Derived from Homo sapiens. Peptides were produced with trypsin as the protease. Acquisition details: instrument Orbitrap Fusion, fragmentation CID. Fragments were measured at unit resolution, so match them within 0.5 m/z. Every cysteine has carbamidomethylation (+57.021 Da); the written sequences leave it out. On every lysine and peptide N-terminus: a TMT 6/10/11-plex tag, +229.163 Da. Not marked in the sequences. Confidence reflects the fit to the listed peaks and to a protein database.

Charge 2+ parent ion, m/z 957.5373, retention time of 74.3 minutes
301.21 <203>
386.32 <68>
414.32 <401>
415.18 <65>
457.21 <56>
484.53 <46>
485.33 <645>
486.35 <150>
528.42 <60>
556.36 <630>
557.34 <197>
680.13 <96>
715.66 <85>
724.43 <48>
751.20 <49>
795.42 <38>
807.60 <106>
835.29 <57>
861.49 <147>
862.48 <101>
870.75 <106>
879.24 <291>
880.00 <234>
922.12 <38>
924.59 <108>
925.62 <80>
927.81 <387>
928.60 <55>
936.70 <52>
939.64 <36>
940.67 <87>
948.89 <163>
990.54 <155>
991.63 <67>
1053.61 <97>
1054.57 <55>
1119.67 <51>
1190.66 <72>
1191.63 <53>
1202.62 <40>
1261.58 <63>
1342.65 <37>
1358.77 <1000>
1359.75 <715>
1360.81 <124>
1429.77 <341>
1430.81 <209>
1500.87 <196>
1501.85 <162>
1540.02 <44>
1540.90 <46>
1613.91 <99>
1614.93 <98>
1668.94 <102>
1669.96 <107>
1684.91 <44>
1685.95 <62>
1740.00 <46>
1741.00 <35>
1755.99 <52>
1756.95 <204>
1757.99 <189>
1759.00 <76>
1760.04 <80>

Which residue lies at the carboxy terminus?
Arginine, symbol R.

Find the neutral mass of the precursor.
That works out to 1913.060 Da: (m/z − 1.00728) × 2.

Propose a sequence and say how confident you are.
{"ALAAPAAEEKEEAR": 0.99}

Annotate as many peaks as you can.
301.21 b1; 386.32 a2; 414.32 b2; 415.18 b2 13C; 457.21 a3; 485.33 b3; 486.35 b3 13C; 528.42 a4; 556.36 b4; 557.34 b4 13C; 680.13 y10^2; 715.66 y11^2; 724.43 b6; 751.20 y12^2; 795.42 b7; 807.60 y13^2; 861.49 y5; 862.48 y5 13C; 870.75 b13^2; 924.59 b8; 925.62 b8 13C; 990.54 y6; 991.63 y6 13C; 1053.61 b9; 1054.57 b9 13C; 1119.67 y7; 1190.66 y8; 1191.63 y8 13C; 1261.58 y9; 1358.77 y10; 1359.75 y10 13C; 1429.77 y11; 1430.81 y11 13C; 1500.87 y12; 1501.85 y12 13C; 1540.02 b11; 1540.90 b11 13C; 1613.91 y13; 1614.93 y13 13C; 1668.94 b12; 1669.96 b12 13C; 1740.00 b13; 1741.00 b13 13C

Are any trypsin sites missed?
1, on the C-terminal side of K10.

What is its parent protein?
Large neutral amino acids transporter small subunit 1 (SLC7A5, Q01650), residues 10 to 23.

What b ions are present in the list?
b1, b2, b3, b4, b6, b7, b8, b9, b11, b12 and b13.